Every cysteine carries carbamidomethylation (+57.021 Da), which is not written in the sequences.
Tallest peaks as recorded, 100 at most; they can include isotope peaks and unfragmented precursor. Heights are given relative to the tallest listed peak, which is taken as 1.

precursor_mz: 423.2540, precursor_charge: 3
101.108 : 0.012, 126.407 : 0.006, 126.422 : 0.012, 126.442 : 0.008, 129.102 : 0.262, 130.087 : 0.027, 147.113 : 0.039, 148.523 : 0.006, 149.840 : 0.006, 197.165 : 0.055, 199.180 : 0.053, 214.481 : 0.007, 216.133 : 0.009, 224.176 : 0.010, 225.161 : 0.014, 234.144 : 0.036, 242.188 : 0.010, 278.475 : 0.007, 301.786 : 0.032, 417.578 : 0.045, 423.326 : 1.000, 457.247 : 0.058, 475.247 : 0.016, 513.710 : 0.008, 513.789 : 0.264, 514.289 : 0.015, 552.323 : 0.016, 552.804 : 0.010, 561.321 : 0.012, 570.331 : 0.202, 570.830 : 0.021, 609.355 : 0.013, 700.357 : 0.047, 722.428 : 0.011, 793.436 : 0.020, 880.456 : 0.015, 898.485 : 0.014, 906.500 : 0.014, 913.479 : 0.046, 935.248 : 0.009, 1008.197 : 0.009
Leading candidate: KLIGRPQGPSSK (high, 99%)
Bond coverage: 7 of 11
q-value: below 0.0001
Protein match: RanBD1 domain-containing protein (SMACR_06564, A0A8S8ZUH4)
Measured neutral mass: 1266.740 Da
Assigned peaks:
  513.789 y10^2
  129.102 y1-H2O
  570.331 y11^2
  457.247 y9^2
  700.357 y7
  913.479 y9
  417.578 parent-NH3^3
  147.113 y1
  234.144 y2
  130.087 y1-NH3
  570.830 y11^2+i
  552.323 b11-H2O^2
  475.247 y5
  514.289 y10^2+i
  225.161 b2-NH3
  561.321 b11^2
  101.108 a1
  224.176 b2-H2O
  552.804 b11-NH3^2
  242.188 b2
  216.133 y2-H2O

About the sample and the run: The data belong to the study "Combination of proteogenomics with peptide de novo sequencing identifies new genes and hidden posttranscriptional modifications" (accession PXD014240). The sample material stems from Sordaria macrospora. Sample conditions: strain: R19027 (wild type); genotype: wild type; genome: PRJNA391581; material: mycelium; time: 7 days; medium: BMM liquid medium; method: trypsin digestion, pH 8. Digest: trypsin.